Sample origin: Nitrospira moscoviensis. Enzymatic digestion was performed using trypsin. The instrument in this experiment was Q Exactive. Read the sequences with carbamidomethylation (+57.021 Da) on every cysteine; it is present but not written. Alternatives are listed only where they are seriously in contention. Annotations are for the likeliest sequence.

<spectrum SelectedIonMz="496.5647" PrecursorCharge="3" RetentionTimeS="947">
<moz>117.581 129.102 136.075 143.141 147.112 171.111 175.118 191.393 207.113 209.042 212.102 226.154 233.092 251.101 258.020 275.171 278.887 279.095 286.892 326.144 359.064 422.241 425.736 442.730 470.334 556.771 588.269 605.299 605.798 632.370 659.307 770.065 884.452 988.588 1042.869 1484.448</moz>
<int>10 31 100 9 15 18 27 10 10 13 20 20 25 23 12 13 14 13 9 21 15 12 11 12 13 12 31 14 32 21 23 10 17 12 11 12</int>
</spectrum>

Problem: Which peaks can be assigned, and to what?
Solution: 136.075: Y immonium, 175.118: y1, 212.102: internal PN, 226.154: internal PK, 251.101: a2, 279.095: b2, 326.144: internal PNN, 442.730: y8(2+), 556.771: y10(2+), 588.269: y5, 605.299: y11(2+), 659.307: y6, 884.452: y8

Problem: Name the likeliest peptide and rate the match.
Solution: YDPNNPKAPNSDR (confident)